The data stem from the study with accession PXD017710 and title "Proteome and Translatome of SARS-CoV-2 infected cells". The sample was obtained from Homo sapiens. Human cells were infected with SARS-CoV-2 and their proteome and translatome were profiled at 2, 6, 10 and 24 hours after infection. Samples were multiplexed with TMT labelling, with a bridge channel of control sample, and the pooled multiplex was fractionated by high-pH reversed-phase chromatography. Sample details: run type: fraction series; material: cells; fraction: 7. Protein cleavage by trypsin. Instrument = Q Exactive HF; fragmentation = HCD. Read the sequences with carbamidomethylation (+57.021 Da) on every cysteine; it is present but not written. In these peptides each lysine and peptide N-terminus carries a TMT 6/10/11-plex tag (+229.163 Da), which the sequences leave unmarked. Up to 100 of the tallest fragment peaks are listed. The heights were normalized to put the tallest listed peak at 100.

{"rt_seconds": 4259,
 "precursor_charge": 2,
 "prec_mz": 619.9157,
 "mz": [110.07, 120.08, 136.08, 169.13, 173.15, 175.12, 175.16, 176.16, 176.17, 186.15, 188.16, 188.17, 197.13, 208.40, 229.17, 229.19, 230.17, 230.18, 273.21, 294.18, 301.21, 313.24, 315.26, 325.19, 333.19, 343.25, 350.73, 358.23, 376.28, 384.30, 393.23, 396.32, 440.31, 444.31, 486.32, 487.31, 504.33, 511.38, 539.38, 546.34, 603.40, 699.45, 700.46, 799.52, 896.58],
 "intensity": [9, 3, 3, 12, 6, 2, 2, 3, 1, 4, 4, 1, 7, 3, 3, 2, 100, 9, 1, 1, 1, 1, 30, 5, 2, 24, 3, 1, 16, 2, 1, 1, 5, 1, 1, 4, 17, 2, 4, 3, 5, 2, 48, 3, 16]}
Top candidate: IPVPVQK 0.99
Mods: only the fixed ones
Calculated mass: 1237.8164 Da
Precursor error: +0.4 ppm
Bond coverage: 6 of 6
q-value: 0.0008
Organism: Homo sapiens
Labelled peaks: 169.13 internal-PV-CO; 197.13 internal-PV; 230.17 whole tag; 294.18 internal-PVP; 315.26 a1; 325.19 internal-PVQ; 343.25 b1; 350.73 y4^2+; 376.28 y1; 440.31 b2; 486.32 y2-H2O; 487.31 y2-NH3; 504.33 y2; 511.38 a3; 539.38 b3; 603.40 y3; 700.46 y4; 799.52 y5; 896.58 y6